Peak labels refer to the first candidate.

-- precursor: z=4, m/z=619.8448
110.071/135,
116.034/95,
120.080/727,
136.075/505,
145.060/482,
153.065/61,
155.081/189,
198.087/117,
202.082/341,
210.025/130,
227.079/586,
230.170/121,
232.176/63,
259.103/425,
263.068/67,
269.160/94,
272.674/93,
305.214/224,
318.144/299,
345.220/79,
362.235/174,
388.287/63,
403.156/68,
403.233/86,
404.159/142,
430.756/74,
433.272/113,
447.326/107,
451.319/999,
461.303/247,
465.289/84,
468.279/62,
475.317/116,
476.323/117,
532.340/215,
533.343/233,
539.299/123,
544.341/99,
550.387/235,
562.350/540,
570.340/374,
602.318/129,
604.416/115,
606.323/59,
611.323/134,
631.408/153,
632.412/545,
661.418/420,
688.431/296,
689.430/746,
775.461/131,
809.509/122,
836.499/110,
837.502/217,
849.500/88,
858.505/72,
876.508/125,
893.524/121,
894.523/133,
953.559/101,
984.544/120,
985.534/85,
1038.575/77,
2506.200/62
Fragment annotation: 451.319 y1 | 562.350 b3 | 136.075 Imm-Y | 661.418 b4 | 318.144 internal PGY | 461.303 b2 | 550.387 y2 | 305.214 whole tag | 362.235 b1 | 775.461 b5 | 876.508 b6 | 544.341 b3-H2O | 849.500 y5-CH4SO | 858.505 b6-H2O
Top candidate: (tmtpro)-GVTVNTVSPGYIATDM(ox)VK(tmtpro)
Assignment confidence: 99%
Molecular formula: C97[13C]14H184N22[15N]4O34S
Matched intensity: 31%
Bonds covered: 8 of 17

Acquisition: Digestion of the proteins employed trypsin. The mass spectrometer was Orbitrap Exploris 480. Fragment m/z values are singly charged equivalents where a charge could be assigned, and as recorded otherwise.